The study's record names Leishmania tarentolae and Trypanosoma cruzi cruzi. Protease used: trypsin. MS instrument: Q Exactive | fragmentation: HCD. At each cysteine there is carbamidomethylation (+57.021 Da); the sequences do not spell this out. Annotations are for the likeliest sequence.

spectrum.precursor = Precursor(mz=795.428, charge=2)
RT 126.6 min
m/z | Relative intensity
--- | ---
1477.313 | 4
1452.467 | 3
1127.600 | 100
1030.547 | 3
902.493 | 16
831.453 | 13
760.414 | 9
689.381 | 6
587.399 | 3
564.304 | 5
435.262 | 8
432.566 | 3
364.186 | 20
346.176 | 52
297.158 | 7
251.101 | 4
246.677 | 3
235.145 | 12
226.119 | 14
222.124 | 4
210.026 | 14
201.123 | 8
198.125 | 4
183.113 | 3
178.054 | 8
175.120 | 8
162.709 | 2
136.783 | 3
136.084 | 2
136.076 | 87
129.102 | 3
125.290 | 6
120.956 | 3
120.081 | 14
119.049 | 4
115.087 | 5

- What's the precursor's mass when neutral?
  The m/z less the proton mass (1.00728), all multiplied by 2, is 1588.841 Da.

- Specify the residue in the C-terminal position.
  R (arginine).

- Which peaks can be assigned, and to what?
  175.120 -> y1; 689.381 -> y6; 760.414 -> y7; 831.453 -> y8; 902.493 -> y9; 1030.547 -> y10; 1127.600 -> y11; 564.304 -> y11++; 201.123 -> b2; 364.186 -> b3; 183.113 -> b2-H2O; 346.176 -> b3-H2O; 198.125 -> internal PQ-CO; 226.119 -> internal PQ; 251.101 -> internal SY; 297.158 -> internal PQA; 136.076 -> imm. Y

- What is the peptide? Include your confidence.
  {"LSYVPQAAAALMAQR": "near certain, 99%"}

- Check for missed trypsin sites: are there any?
  Zero missed sites.

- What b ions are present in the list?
  b2 and b3.